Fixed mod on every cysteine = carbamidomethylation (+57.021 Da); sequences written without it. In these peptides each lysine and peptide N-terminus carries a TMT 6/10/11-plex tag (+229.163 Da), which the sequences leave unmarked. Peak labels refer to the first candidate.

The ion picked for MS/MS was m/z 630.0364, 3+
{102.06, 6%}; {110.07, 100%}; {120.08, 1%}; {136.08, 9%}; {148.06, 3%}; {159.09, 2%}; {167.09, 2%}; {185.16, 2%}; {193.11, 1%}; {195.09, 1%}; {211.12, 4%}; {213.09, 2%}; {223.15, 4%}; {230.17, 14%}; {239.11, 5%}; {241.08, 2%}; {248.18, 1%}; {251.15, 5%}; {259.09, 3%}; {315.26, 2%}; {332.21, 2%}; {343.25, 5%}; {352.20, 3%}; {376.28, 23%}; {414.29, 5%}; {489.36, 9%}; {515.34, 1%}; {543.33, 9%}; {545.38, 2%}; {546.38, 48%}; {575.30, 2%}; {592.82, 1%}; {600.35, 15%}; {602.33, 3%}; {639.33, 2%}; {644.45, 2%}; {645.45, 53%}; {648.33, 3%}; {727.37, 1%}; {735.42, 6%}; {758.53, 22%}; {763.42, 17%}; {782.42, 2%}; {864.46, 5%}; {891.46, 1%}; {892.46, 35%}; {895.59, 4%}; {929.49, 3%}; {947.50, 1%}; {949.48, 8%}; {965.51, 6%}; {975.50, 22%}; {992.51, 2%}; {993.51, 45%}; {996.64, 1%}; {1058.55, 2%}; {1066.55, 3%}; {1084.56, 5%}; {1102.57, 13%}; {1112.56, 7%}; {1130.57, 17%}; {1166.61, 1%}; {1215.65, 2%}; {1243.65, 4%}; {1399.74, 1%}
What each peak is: 376.28 [y1 +K], 489.36 [y2 +I], 546.38 [y3 +G], 645.45 [y4 +V], 758.53 [y5 +L], 895.59 [y6 +H], 996.64 [y7 +T], 343.25 [b1 +L], 414.29 [b2 +A], 543.33 [b3 +E], 600.35 [b4 +G], 763.42 [b5 +Y], 892.46 [b6 +E], 993.51 [b7 +T], 1130.57 [b8 +H], 1243.65 [b9 +L], 1399.74 [b11 +VG], 975.50 [b7-H2O], 1112.56 [b8-H2O], 315.26 [a1], 515.34 [a3], 735.42 [a5], 864.46 [a6], 965.51 [a7], 1102.57 [a8], 1215.65 [a9], 211.12 [TH-CO internal], 223.15 [HL-CO internal], 239.11 [TH internal], 251.15 [HL internal], 352.20 [THL internal], 102.06 [imm(E)], 110.07 [imm(H)], 136.08 [imm(Y)], 230.17 [cleaved tag]
Call: LAEGYETHLVGIK 0.99
PTMs: only the fixed ones; Elemental formula: C81[13C]8H144N18[15N]2O24; Theoretical neutral mass: 1887.0871 Da; Precursor error: +0.1 ppm; Share of listed intensity explained: 89%

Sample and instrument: In terms of species, the sample is from Staphylococcus aureus. Sample details: tmt mix: ticagrelor doses and temperatures (2D thermal proteome profiling). The peptides result from digestion with trypsin. Data were collected on Q Exactive.